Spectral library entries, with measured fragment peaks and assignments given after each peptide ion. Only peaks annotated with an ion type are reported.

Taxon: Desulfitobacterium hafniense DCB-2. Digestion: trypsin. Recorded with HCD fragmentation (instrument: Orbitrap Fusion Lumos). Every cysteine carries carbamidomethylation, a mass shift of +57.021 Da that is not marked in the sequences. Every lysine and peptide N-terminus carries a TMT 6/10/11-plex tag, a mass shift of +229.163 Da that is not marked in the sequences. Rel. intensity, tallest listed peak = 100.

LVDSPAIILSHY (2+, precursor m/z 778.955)
110.07 48 imm(H)
169.10 5 int. PA
197.10 7 int. SH-CO
207.09 4 int. SH-H2O
225.10 30 int. SH
230.17 17 intact tag
301.13 9 y2-H2O
315.26 6 a1
319.14 35 y2
343.26 17 b1
388.16 4 y3-H2O
406.18 13 y3
442.33 10 b2
501.25 3 y4-H2O
557.35 41 b3
626.37 9 b4-H2O
632.35 4 y5
644.39 39 b4
723.43 5 b5-H2O
784.48 15 a6
812.48 100 b6
897.57 23 a7
925.56 88 b7
1038.65 36 b8
1151.73 12 b9
1220.76 8 b10-H2O
Estimated confidence: 99%

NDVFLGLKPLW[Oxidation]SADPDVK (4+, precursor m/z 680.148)
120.08 14 imm(F)
159.08 2 int. SA
183.15 12 int. PL-CO
185.09 13 int. DP-CO
211.15 7 int. PL
213.09 21 int. DP
230.17 66 intact tag
262.12 4 int. W[Oxidation]S-CO
272.10 6 int. W[Oxidation]S-H2O
274.11 2 int. SAD
290.12 6 int. W[Oxidation]S
312.16 2 int. PDV
316.17 2 int. LW[Oxidation]
316.22 3 a1
328.12 7 int. DPD
335.21 3 y4-H2O(2+)
344.22 37 b1
376.28 53 y1
413.22 12 int. PLW[Oxidation]
459.24 48 b2
471.35 3 int. LK
475.35 69 y2
476.18 10 int. W[Oxidation]SAD
500.25 4 int. PLW[Oxidation]S
528.38 19 int. GLK
530.32 5 a3
558.31 38 b3
568.41 3 int. LKP
572.36 3 y3-H2O
590.38 44 y3
641.46 5 int. LGLK
669.42 2 y4-H2O
673.42 100 b8(2+)
677.39 5 a4
686.32 10 int. PLW[Oxidation]SAD
687.43 88 y4
705.38 48 b4
721.95 3 b9(2+)
778.49 15 b10(2+)
790.47 3 a5
802.46 12 y5
818.47 15 b5
873.49 3 y6
875.49 28 b6
879.53 7 b11(2+)
914.04 4 b12-H2O(2+)
923.04 8 b12(2+)
950.56 2 y13(2+)
960.53 5 y7
960.58 2 a7
988.57 13 b7
1016.08 22 b14(2+)
1345.83 3 b8
Estimated confidence: 90%

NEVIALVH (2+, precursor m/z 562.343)
110.07 42 imm(H)
156.08 100 y1
157.13 1 int. IA-CO
185.13 1 int. IA
230.17 11 intact tag
237.14 5 y2-H2O
255.15 12 y2
316.22 2 a1
344.22 7 b1
368.23 1 y3
445.27 8 a2
473.26 40 b2
544.33 8 a3
572.33 59 b3
657.42 5 a4
668.39 1 b4-NH3
685.41 61 b4
728.46 6 a5
739.43 2 b5-NH3
756.45 94 b5
841.54 6 a6
869.54 29 b6
940.61 1 a7
968.61 4 b7
Estimated confidence: 99%

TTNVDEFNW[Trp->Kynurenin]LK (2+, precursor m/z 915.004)
120.08 5 imm(F)
186.12 2 int. NV-CO
214.12 2 int. NV
216.10 5 int. TN
230.17 100 intact tag
245.08 3 int. DE
262.12 5 int. FN
303.23 14 a1
305.13 5 int. NW[Trp->Kynurenin]
331.22 29 b1
376.28 54 y1
392.15 3 int. DEF
404.27 6 a2
414.26 3 b2-H2O
418.21 2 int. NW[Trp->Kynurenin]L
430.20 2 int. TNVD
432.27 17 b2
452.20 2 int. FNW[Trp->Kynurenin]
489.36 25 y2
518.32 13 a3
528.30 5 b3-H2O
546.31 47 b3
617.39 21 a4
645.38 21 b4
662.41 27 y3-NH3
679.44 19 y3
742.40 3 b5-H2O
743.38 4 b5-NH3
760.41 81 b5
776.46 4 y4-NH3
793.48 22 y4
861.46 13 a6
871.44 2 b6-H2O
872.43 2 b6-NH3
889.45 48 b6
906.00 4 precursor-H2O(2+)
906.49 10 precursor-NH3(2+)
940.55 18 y5
1008.53 13 a7
1036.52 20 b7
1051.59 6 y6-H2O
1052.57 3 y6-NH3
1069.60 25 y6
1122.57 4 a8
1132.56 3 b8-H2O
1133.54 2 b8-NH3
1150.57 27 b8
1167.59 40 y7-NH3
1184.62 18 y7
1283.69 6 y8
1322.63 2 b9-H2O
1323.62 3 b9-NH3
1340.64 19 b9
1380.71 2 y9-NH3
1397.74 7 y9
1425.73 2 a10
1453.73 6 b10
1498.78 6 y10
Estimated confidence: 90%